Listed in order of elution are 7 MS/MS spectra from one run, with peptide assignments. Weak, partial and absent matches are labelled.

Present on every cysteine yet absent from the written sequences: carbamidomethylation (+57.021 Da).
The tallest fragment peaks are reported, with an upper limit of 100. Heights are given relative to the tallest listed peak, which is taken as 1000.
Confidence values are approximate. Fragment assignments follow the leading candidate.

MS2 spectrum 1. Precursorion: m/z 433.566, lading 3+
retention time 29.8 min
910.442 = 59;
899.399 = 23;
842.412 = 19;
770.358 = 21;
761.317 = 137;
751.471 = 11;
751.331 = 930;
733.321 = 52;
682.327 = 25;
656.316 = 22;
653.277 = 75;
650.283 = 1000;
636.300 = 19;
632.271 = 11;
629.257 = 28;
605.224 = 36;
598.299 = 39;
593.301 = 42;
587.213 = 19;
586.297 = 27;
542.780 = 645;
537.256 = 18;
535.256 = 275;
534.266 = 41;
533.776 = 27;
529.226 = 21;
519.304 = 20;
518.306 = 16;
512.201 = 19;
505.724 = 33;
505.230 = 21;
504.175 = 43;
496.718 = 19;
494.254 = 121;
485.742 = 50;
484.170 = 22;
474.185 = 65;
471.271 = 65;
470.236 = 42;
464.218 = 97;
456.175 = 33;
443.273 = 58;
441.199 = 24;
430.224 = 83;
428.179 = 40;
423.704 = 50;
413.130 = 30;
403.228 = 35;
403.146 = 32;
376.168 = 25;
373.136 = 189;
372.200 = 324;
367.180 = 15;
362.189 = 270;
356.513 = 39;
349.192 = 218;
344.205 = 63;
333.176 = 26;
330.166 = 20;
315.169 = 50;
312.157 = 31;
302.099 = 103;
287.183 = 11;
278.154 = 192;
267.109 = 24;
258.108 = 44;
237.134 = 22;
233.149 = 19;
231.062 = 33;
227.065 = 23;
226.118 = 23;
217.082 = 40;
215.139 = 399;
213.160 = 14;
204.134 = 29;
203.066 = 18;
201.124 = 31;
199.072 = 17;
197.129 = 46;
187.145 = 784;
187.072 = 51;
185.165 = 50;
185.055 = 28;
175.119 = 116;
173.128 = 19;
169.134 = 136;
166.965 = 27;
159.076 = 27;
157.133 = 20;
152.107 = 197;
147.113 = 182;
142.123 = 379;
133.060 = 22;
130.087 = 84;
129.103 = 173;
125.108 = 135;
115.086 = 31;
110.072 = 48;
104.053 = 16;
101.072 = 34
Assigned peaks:
175.119: y1+
403.228: y3+
430.224: y7++
494.254: y8++
542.780: y9++
362.189: y9+++
593.301: y10++
215.139: b2+
842.412: y7-NH3+
485.742: y8-NH3++
533.776: y9-H2O++
534.266: y9-NH3++
197.129: b2-H2O+
187.145: a2+
682.327: internal PQGQRD
101.072: Q immonium
Sequence: LTPQGQRDLDR
Posterior probability: 85%
Taxon: Mus musculus
Probably mixed in: RSAGVDDQENWHEGK (4+, m/z 432.70): y1+ 147.113, y2+ 204.134, y3+ 333.176, b4+ 372.200, y4+ 470.236, b5+ 471.271, b6+ 586.297, y5+ 656.316, y6+ 770.358, y7+ 899.399

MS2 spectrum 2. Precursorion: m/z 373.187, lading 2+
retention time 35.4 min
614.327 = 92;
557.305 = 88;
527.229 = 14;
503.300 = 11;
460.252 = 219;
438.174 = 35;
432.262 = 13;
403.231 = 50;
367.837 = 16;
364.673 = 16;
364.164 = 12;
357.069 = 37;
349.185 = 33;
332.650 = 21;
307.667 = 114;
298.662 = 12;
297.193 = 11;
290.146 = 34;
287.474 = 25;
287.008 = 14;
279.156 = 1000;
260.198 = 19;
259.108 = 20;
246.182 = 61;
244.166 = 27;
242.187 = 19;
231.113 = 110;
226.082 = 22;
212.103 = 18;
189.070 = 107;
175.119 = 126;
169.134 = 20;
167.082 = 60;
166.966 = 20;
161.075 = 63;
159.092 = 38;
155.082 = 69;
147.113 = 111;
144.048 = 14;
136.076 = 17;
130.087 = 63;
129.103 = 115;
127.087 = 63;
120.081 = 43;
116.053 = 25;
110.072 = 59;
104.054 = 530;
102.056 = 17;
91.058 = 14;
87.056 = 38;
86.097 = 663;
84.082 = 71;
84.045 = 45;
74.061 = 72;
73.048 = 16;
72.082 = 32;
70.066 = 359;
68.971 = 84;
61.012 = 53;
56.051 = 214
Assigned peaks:
175.119: y1+
290.146: y2+
403.231: y3+
460.252: y4+
557.305: y5+
279.156: y5++
614.327: y6+
307.667: y6++
189.070: b2+
298.662: y6-H2O++
161.075: a2+
364.673: prec-NH3++
127.087: internal GP-CO
155.082: internal GP
212.103: internal GPG
70.066: P immonium
86.097: L/I immonium
104.054: M immonium
Sequence: MGPGIDR
Posterior probability: 85%
Competing matches: MGPGVER (confidence 5%)
Taxon: Mus musculus

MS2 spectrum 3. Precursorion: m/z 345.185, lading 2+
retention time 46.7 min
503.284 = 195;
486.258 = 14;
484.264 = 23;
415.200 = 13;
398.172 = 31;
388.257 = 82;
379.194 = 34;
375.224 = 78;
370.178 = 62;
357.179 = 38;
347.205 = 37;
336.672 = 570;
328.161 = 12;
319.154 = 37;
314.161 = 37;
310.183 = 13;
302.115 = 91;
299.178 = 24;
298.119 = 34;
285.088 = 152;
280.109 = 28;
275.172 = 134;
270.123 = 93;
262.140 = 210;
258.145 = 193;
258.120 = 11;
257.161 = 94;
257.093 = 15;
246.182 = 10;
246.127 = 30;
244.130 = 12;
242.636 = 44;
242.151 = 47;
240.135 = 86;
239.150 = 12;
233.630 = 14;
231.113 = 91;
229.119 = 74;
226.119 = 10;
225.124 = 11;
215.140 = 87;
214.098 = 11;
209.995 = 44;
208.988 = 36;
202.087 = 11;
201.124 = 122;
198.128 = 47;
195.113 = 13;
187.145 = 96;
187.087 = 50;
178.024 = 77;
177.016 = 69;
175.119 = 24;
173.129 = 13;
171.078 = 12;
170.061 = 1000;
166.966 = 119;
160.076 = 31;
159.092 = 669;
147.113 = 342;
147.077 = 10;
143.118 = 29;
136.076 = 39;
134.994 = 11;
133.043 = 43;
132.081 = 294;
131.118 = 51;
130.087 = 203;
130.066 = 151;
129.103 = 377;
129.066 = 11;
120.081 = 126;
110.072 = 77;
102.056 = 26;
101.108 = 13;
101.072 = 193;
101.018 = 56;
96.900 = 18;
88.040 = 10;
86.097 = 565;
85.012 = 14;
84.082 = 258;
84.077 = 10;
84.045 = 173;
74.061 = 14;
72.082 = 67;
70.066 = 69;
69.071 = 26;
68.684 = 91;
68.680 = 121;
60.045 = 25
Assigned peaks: none
Sequence: unknown

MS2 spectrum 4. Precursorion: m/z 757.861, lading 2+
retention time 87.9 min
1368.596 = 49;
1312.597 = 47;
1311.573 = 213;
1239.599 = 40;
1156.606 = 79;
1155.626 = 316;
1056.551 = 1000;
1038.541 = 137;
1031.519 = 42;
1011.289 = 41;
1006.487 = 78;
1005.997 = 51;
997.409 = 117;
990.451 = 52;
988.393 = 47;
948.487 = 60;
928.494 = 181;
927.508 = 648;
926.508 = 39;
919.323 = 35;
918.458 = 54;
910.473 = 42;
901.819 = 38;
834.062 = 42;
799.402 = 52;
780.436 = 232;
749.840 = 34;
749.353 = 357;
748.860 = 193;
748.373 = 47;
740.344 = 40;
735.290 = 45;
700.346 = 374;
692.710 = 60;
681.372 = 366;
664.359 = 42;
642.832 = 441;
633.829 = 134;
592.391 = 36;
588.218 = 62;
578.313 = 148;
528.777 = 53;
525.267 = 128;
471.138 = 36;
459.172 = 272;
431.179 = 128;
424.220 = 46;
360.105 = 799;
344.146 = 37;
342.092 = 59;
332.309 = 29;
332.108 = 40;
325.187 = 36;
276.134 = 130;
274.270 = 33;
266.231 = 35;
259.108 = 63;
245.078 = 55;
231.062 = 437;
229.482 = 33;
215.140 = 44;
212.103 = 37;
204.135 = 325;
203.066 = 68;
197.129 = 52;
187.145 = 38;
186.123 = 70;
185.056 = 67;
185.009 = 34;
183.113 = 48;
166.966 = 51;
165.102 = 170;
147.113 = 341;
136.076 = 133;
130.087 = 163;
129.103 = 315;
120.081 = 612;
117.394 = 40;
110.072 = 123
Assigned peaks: none
Sequence: no peptide assigned

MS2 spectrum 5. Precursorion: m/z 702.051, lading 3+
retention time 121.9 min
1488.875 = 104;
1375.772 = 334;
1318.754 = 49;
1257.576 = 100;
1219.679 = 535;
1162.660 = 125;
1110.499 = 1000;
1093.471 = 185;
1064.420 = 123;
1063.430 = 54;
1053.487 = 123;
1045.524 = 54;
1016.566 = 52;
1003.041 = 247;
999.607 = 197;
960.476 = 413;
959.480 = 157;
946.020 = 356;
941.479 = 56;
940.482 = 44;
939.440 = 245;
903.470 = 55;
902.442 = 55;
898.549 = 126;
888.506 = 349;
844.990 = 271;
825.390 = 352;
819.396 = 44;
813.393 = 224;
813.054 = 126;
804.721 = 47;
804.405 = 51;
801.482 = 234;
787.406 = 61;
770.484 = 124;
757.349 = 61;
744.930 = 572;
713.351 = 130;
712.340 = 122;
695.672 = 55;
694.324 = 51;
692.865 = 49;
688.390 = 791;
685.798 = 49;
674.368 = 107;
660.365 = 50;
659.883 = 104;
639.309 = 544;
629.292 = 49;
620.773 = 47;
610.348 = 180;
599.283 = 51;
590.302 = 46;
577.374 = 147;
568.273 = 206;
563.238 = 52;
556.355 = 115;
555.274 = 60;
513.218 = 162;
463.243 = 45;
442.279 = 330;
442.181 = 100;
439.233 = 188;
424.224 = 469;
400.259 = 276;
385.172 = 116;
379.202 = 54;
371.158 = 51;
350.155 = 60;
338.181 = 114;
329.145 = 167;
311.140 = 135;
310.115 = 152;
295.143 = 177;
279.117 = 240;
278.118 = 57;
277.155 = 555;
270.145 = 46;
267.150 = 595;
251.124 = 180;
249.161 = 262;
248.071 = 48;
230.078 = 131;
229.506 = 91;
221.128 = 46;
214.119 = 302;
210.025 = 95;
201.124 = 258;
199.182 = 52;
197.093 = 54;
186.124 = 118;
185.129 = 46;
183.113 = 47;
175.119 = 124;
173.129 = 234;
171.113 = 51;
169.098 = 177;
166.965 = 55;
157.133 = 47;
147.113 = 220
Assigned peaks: none
Sequence: no peptide assigned
Several fragments fit a peptide of similar m/z: FFGNNWAETYR (2+, m/z 702.82): y1+ 175.119, b2+ 295.143, y2+ 338.181, y3+ 439.233, y4+ 568.273, y5+ 639.309, y6+ 825.390, y9+ 1110.499

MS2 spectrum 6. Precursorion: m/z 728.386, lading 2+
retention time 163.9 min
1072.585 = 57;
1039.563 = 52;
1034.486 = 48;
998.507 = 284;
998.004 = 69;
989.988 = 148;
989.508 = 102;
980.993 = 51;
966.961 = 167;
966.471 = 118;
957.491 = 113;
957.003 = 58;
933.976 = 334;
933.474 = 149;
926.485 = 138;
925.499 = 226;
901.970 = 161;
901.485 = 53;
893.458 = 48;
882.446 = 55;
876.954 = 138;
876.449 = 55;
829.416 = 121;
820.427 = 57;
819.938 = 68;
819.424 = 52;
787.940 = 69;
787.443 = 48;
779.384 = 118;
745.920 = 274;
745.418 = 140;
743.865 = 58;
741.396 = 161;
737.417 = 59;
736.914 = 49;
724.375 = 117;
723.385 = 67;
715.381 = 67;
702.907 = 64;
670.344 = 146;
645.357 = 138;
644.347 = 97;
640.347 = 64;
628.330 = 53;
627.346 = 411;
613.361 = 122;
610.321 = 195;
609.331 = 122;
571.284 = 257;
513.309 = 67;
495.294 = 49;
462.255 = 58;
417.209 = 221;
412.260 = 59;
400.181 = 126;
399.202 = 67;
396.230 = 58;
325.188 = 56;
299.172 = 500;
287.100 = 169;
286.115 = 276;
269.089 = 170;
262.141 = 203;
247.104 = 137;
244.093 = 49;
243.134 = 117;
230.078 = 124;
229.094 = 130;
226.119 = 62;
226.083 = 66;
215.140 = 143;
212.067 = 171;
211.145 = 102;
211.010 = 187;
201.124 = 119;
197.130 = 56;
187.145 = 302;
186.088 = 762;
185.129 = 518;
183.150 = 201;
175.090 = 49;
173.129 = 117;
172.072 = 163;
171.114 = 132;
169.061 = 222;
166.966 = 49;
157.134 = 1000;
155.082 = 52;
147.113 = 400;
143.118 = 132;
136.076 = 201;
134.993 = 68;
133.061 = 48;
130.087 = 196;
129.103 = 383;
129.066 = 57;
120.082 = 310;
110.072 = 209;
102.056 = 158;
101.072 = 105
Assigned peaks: none
Sequence: none found

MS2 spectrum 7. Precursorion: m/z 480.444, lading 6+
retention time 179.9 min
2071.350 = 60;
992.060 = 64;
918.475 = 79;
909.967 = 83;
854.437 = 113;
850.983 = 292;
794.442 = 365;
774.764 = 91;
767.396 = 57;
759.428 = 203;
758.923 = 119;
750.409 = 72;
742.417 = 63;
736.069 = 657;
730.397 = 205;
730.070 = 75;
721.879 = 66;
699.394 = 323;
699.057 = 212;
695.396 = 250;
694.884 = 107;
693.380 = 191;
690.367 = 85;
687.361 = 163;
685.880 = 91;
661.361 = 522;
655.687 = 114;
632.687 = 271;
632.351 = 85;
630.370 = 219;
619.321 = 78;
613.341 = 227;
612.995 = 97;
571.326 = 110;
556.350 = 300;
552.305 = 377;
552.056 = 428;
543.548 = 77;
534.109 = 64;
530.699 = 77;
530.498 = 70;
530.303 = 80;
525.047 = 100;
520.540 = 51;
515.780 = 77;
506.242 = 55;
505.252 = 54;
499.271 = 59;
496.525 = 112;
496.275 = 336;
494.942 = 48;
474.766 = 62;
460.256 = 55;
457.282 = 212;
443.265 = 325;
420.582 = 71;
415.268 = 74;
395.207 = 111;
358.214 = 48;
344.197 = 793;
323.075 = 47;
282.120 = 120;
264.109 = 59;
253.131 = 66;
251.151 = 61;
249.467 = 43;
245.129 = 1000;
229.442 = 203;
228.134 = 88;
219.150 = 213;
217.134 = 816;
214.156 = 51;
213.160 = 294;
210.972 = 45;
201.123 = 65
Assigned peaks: none
Sequence: unknown

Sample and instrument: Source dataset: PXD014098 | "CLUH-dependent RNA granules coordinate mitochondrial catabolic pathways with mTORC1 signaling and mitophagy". In terms of species, the sample is from Mus musculus. Sample details: material: primary hepatocytes; genotype: liver-specific Cluh knockout. Enzyme: trypsin. Data were collected with HCD fragmentation on Q Exactive.